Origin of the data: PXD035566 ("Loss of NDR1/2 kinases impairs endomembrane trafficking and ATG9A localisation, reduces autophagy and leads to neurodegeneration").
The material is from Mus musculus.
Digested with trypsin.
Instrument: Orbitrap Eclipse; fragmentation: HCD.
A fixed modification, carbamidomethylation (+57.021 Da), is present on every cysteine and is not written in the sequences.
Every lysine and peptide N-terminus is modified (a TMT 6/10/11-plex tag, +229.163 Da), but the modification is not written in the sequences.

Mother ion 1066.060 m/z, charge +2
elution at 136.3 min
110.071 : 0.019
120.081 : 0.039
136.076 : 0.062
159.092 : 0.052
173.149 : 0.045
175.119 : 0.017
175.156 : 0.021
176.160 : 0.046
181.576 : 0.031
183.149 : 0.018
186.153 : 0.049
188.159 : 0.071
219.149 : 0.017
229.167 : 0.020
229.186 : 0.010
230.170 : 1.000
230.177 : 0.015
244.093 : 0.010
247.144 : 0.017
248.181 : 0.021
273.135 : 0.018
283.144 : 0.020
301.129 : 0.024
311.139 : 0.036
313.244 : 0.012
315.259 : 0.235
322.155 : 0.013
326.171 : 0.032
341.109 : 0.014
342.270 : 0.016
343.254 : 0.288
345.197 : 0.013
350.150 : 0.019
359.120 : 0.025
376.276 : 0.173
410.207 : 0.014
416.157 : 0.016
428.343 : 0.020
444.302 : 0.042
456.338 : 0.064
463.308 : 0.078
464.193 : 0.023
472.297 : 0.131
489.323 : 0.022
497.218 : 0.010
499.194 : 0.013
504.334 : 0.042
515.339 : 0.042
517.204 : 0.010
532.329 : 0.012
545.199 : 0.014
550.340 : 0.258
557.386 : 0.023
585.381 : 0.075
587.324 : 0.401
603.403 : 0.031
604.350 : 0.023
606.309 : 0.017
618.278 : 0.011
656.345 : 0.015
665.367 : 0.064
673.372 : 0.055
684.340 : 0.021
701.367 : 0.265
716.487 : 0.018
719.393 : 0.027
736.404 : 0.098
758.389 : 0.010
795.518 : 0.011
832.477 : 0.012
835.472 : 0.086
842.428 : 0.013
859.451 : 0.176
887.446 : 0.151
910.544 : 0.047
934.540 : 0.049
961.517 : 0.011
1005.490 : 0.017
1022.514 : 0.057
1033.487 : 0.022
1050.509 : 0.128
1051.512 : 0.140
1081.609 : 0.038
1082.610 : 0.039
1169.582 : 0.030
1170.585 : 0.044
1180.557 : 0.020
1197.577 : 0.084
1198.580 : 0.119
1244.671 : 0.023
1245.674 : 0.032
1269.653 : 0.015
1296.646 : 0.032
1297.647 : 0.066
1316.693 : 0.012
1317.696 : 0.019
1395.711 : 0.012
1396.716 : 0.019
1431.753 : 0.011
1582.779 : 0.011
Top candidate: IEDNWYFVVADSSK
Confidence: 99%
Molecular formula: C93[13C]8H149N19[15N]2O29 | Monoisotopic mass: 2130.1039 Da | Intensity explained: 81% | Bonds covered: 13 of 13 | Source protein: Leucine-rich glioma-inactivated protein 1 (Lgi1, Q9JIA1) | Location: 340-353 | Organism: Mus musculus | Measured neutral mass: 2130.105 Da | Order taken from the database: none
Assigned peaks: 376.276 is y1, 463.308 is y2, 550.340 is y3, 665.367 is y4, 736.404 is y5, 835.472 is y6, 934.540 is y7, 1081.609 is y8, 1244.671 is y9, 343.254 is b1, 472.297 is b2, 587.324 is b3, 701.367 is b4, 887.446 is b5, 1050.509 is b6, 1197.577 is b7, 1296.646 is b8, 1395.711 is b9, 532.329 is y3-H2O, 684.340 is b4-NH3, 1033.487 is b6-NH3, 1180.557 is b7-NH3, 315.259 is a1, 444.302 is a2, 673.372 is a4, 859.451 is a5, 1022.514 is a6, 1169.582 is a7, 219.149 is FV-CO internal, 247.144 is FV internal, 273.135 is NW-CO internal, 283.144 is YF-CO internal, 301.129 is NW internal, 311.139 is YF internal, 322.155 is WY-CO internal, 341.109 is EDN-H2O internal, 350.150 is WY internal, 359.120 is EDN internal, 410.207 is YFV internal, 416.157 is DNW internal, 464.193 is NWY internal, 497.218 is WYF internal, 545.199 is EDNW internal, 120.081 is imm. F, 136.076 is imm. Y, 159.092 is imm. W, 230.170 is whole tag, 1051.512 is b6 isotope, 1082.610 is y8 isotope, 1170.585 is a7 isotope, 1198.580 is b7 isotope, 1245.674 is y9 isotope, 1396.716 is b9 isotope
Probably co-isolated: LIEPLDYENVIVQK, charge 2, m/z 1066.12; its peaks: 456.338 is b2, 504.334 is y2, 585.381 is b3, 603.403 is y3, 716.487 is y4, 795.518 is b5, 910.544 is b6, 1316.693 is b9